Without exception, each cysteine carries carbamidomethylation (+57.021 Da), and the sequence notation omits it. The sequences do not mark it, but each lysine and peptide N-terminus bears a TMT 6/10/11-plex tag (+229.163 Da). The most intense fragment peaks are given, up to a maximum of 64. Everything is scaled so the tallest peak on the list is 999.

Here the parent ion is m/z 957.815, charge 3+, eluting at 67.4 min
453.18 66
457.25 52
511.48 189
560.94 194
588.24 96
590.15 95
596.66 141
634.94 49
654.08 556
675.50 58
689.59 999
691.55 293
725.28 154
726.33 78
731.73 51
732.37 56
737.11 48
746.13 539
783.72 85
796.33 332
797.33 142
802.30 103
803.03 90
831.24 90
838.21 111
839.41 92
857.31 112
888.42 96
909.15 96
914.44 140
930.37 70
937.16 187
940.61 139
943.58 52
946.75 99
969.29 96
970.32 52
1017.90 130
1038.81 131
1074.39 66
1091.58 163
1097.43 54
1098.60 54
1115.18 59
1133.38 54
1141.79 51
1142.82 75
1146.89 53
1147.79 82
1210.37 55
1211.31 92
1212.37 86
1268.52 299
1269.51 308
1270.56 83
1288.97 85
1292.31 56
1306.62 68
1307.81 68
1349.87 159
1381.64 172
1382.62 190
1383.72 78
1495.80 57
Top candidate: NLMHAPQVADAILGNQMFTHYDR (prob. 99%)
Theoretical neutral mass: 2870.4159 Da | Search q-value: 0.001 | Observed mass: 2870.423 Da | Cleavage: one end was not made by the enzyme | Residues the ladder does not order: N1-L2, P6-Q7, V8-A9, F18-T19, Y21-R23
Fragment annotation:
- y3 +YDR, 453.18
- y4 +H, 590.15
- y6 +FT, 838.21
- y7 +M, 969.29
- y8 +Q, 1097.43
- y9 +N, 1211.31
- y10 +G, 1268.52
- y10++, 634.94
- y11 +L, 1381.64
- y11++, 691.55
- y13++ +AI, 783.72
- y18++, 1038.81
- y20++ +HA, 1142.82
- b2 +NL, 457.25
- b3 +M, 588.24
- b4 +H, 725.28
- b5 +A, 796.33
- b7++ +PQ, 511.48
- b9++ +VA, 596.66
- b10 +D, 1306.62
- b10++, 654.08
- b11++ +A, 689.59
- b12++ +I, 746.13
- b13++ +L, 802.30
- b14++ +G, 831.24
- b15++ +N, 888.42
- b17++ +QM, 1017.90
- b19++ +FT, 1141.79
- b20++ +H, 1210.37
- b8++ or y14+++, 560.94
- b4 M+1, 726.33
- b5 M+1, 797.33
- y7 M+1, 970.32
- y9 M+1, 1212.37
- b10 M+1, 1307.81

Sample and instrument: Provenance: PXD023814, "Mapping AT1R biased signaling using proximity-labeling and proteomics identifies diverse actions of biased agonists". The sample derives from Homo sapiens. The sample: material: cells (streptavidin-enriched proximity-labeled proteins); genotype: doxycycline-inducible AT1R-APEX overexpression; extract: biotin-streptavidin enrichment; method: TMT multiplexed labeling, Orbitrap. Enzyme: trypsin. The peptide ions were fragmented by CID. Low-resolution MS/MS; allow 0.5 m/z on fragment masses.